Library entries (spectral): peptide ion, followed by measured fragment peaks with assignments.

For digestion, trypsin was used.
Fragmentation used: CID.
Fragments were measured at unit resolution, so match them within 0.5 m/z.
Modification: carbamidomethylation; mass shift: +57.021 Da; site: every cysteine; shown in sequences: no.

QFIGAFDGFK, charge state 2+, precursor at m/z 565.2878
187.03|19
276.04|28
344.07|26
351.03|27 (y3)
372.00|44 (b3-17)
389.06|27 (b3)
413.95|21
427.71|142 (y8^2)
428.45|20
429.11|88 (b4-17)
429.98|24 (b4-17 M+1)
466.08|46 (y4)
467.11|19 (y4 M+1)
494.93|29
500.05|136 (b5-17)
501.10|60
526.98|17
535.33|20
544.24|68
547.75|79
548.74|37
549.68|18
556.33|1000 (prec-18^2)
557.20|309
558.66|28
605.14|27
613.09|203 (y5)
614.05|85 (y5 M+1)
615.04|28
639.23|19
647.07|19
684.07|39 (y6)
685.04|38
730.75|18
741.15|149 (y7)
742.14|311
743.11|28
746.17|20
854.12|66
855.11|32
Probability correct: 99%